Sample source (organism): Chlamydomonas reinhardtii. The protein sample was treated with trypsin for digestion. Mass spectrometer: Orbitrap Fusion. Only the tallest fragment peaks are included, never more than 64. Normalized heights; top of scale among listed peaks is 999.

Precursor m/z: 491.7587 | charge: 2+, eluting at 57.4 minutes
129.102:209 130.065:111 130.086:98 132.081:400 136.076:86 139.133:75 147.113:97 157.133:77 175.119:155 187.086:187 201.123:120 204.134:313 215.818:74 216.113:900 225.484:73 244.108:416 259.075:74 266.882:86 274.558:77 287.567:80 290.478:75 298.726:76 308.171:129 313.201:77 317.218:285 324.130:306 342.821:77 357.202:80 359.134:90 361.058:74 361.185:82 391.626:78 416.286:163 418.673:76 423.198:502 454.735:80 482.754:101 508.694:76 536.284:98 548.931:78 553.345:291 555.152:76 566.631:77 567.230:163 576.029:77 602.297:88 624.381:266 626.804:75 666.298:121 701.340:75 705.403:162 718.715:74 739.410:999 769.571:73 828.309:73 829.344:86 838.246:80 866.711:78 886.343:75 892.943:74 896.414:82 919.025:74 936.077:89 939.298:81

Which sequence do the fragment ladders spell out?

From precursor m/z 491.7587 and charge 2+, the neutral mass comes to 981.503 Da.

y ions, from the C-terminus, starting at water plus a proton (19.018):
y1 147.113: +128.095 = K
y2 204.134: +57.021 = G
y3 317.218: +113.084 = L/I
y4 416.286: +99.068 = V
y5 553.345: +137.059 = H
y6 624.381: +71.036 = A
y7 739.410: +115.029 = D
From the final y ion to the whole peptide (MH+): 243.10 = maybe D + Q, or E + N, or G + W; order not shown

b ladder, starting at 1.007 for a proton, read from the N-terminus:
b2 244.108: +243.101 = maybe D + Q, or E + N, or G + W; order not shown
b3 359.134: +115.026 = D
b5 567.230: +208.096 = maybe A + H; order not shown
b6 666.298: +99.068 = V
Interval from the last b ion to the full peptide (MH+ less H2O): 298.20 = a gap (residues unknown)

Result: <gap 243.101>DAHVLGK, incomplete where a mass is shown. L = Leu or Ile.

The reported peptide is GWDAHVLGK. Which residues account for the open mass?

The gap of 243.101 is GW, calculated 243.101.
Peptide mass: 981.503 Da (calculated).

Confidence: firm, 99%
Annotation: 147.113 -> y1, 204.134 -> y2, 317.218 -> y3, 416.286 -> y4, 553.345 -> y5, 624.381 -> y6, 739.410 -> y7, 244.108 -> b2, 359.134 -> b3, 567.230 -> b5, 666.298 -> b6, 129.102 -> y1-H2O, 130.086 -> y1-NH3, 454.735 -> y8-NH3++, 216.113 -> a2, 482.754 -> precursor-H2O++, 308.171 -> AHV internal, 324.130 -> DAH internal, 423.198 -> DAHV internal